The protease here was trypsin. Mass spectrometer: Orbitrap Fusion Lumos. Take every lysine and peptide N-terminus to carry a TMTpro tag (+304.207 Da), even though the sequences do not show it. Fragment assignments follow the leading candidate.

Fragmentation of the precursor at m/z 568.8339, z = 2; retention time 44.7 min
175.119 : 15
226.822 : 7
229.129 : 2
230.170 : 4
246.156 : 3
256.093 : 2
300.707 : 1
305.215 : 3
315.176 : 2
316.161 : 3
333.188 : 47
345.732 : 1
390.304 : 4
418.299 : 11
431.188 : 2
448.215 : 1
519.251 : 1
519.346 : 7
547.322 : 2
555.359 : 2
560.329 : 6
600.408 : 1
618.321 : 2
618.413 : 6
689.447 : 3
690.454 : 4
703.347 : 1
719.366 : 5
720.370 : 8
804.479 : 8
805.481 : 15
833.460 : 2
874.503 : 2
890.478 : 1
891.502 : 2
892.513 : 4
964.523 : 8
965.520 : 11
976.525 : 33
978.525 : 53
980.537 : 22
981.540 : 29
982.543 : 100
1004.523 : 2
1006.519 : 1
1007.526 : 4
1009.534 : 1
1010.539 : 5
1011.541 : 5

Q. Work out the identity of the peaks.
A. 175.119 (y1 +R), 246.156 (y2 +A), 333.188 (y3 +S), 448.215 (y4 +D), 519.251 (y5 +A), 618.321 (y6 +V), 719.366 (y7 +T), 418.299 (b1 +L), 519.346 (b2 +T), 618.413 (b3 +V), 689.447 (b4 +A), 804.479 (b5 +D), 891.502 (b6 +S), 229.129 (y2-NH3), 315.176 (y3-H2O), 316.161 (y3-NH3), 431.188 (y4-NH3), 600.408 (b3-H2O), 390.304 (a1), 305.215 (intact tag)

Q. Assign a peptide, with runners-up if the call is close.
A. LTVADSAR [0.99]

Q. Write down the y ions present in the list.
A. y1, y2, y3, y4, y5, y6 and y7.

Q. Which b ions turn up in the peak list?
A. b1, b2, b3, b4, b5 and b6.